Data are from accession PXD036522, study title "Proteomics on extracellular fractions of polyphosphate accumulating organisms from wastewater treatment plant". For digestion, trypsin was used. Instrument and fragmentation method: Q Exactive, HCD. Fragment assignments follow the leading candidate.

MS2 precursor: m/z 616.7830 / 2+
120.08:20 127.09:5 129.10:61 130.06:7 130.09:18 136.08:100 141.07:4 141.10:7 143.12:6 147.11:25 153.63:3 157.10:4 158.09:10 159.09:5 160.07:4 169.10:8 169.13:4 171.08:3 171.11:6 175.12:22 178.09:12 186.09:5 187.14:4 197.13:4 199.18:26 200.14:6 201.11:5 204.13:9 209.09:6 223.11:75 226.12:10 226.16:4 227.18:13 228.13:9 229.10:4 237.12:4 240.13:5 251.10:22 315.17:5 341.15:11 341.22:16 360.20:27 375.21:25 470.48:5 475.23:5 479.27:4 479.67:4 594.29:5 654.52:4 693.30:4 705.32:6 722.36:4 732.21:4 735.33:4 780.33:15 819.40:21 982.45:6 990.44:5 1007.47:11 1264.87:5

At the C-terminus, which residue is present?
K = lysine.

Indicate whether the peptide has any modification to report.
No.

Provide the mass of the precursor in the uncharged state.
M = (m/z − 1.00728) × 2 = 1231.551 Da.

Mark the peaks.
y1 +K = 147.11, y2 +G = 204.13, y4 +FQ = 479.27, y5 +D = 594.29, y7 +PQ = 819.40, y8 +Y = 982.45, b2 +SY = 251.10, y1-H2O = 129.10, y1-NH3 = 130.09, y3-NH3 = 315.17, y6-NH3 = 705.32, a2 = 223.11, internal QG-CO = 158.09, internal QG = 186.09, internal PQ = 226.12, internal PQD = 341.15, Imm-F = 120.08, Imm-Y = 136.08

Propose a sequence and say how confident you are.
* SYYPQDFQGK	confident